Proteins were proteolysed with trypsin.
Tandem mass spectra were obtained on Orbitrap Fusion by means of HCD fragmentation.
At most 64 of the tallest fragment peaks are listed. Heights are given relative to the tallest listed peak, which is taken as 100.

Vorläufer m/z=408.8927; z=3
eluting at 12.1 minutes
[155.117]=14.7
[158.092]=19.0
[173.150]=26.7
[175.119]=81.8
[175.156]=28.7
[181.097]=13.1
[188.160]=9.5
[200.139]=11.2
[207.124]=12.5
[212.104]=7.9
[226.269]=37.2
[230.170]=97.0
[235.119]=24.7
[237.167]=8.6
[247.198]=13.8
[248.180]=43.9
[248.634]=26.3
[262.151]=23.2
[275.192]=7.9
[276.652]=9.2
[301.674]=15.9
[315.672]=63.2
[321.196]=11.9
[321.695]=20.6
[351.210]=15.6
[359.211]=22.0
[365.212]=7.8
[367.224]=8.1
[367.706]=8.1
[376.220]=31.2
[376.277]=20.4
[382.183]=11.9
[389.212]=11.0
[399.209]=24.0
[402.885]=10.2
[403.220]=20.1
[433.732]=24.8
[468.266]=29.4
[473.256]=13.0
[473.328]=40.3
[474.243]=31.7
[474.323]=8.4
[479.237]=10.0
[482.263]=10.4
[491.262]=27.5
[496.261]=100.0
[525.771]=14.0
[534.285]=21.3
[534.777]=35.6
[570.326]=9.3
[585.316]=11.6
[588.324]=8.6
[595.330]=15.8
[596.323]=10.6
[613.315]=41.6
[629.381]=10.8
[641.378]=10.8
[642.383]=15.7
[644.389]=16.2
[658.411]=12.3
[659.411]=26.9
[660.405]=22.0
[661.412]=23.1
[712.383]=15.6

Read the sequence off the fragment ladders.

Taking the precursor at m/z 408.8927 with its charge of 3+, we get a neutral mass of 1223.656 Da.

y series from the C-terminal end, starting value H2O + H+ (19.018):
y1 175.119: +156.101 = R
y2 262.151: +87.032 = S
y3 399.209: +137.058 = H
y4 496.261: +97.052 = P
y5 595.330: +99.069 = V
The whole peptide (MH+) lies 629.33 above the last y ion, matching residues not identified by this step

For the b series, read from the N-terminus and start from a proton (1.007):
b1 359.211: +358.204 = E with the terminal +229.16
b2 474.243: +115.032 = D

Joining the ladders at b 474.243 and y 595.330: 156.10 = R

Match: [+229.1629]-EDRVPHSR, calculated mass 1223.657 Da.

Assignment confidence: 0.99
Marked peaks: 158.092 [y1-NH3], 175.119 [y1], 207.124 [int. PH-CO], 230.170 [tag ion], 235.119 [int. PH], 248.634 [y4^2], 262.151 [y2], 315.672 [b3^2], 359.211 [b1], 365.212 [b4^2], 367.706 [y6-NH3^2], 376.220 [y6^2], 382.183 [y3-NH3], 399.209 [y3], 402.885 [p-H2O^3], 403.220 [p-NH3^3], 433.732 [y7^2], 473.256 [b6-H2O^2], 474.243 [b2], 479.237 [y4-NH3], 482.263 [b6^2], 496.261 [y4], 525.771 [b7^2], 595.330 [y5], 613.315 [b3-NH3], 712.383 [b4-NH3]